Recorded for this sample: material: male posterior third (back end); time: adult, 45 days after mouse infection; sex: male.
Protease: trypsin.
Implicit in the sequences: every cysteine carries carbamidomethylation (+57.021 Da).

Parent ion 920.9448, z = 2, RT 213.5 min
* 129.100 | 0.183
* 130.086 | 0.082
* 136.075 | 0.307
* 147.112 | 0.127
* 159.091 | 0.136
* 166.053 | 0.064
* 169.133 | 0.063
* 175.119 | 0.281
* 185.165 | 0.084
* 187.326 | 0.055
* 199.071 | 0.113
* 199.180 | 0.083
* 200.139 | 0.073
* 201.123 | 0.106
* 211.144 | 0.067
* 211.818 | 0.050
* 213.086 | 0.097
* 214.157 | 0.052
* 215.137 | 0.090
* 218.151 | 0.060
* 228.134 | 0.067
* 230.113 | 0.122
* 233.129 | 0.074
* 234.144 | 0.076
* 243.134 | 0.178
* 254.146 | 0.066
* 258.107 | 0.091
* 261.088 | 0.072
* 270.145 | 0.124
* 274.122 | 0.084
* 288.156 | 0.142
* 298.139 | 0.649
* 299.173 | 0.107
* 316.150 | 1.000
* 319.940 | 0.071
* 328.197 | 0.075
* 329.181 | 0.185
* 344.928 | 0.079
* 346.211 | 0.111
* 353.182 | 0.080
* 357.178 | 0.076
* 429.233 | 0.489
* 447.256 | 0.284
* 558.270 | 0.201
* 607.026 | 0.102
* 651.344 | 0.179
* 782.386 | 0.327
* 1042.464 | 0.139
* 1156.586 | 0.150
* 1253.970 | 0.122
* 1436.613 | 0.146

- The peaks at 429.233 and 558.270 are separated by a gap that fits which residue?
  Difference 129.037, in line with glutamate (E) (residue mass 129.043).

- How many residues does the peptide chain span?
  A total of 16 residues.

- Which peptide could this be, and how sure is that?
    [+42.0106]-SSVLEQLMEMGFTQAK - firm, 99%

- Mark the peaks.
  130.09 → y1-NH3
147.11 → y1
199.07 → b2-H2O
200.14 → y2-H2O
201.12 → y2-NH3
215.14 → int LE-CO
218.15 → y2
230.11 → int TQ
243.13 → int LE
258.11 → int EQ
261.09 → int ME
288.16 → a3
298.14 → b3-H2O
316.15 → b3
328.20 → y3-H2O
329.18 → y3-NH3
346.21 → y3
429.23 → b4
447.26 → y4
558.27 → b5
651.34 → y6
782.39 → y7
1042.46 → y9

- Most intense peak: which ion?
  The peak at m/z 316.150 is b3: the first 3 residues (SSV), charge 1+.